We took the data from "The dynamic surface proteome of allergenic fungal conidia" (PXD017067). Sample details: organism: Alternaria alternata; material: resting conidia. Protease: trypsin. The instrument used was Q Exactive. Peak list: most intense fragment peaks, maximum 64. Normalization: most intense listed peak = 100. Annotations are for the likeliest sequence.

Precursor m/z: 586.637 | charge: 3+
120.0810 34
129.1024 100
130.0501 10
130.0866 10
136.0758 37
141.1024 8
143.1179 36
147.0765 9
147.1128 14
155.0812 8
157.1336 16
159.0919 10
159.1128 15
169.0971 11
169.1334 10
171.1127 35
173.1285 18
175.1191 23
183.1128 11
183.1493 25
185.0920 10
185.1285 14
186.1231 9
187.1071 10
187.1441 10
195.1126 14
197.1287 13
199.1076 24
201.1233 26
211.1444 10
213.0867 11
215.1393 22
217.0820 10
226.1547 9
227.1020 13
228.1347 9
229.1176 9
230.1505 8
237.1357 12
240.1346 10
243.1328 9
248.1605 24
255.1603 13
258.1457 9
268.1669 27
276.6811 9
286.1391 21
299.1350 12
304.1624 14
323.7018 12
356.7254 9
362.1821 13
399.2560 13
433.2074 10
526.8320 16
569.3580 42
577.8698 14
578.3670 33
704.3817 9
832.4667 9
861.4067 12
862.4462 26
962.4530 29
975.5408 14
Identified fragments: 157.1336 is a(2), 175.1191 is y(1), 185.1285 is b(2), 304.1624 is y(2), 433.2074 is y(3), 861.4067 is y(7), 962.4530 is y(8)
Candidate: LASPSNIITSNNLEER
Probability: 90%
PTMs: none
Formula: C73H124N22O28
Calculated mass: 1756.8955 Da
Cleavages seen: 6 of 15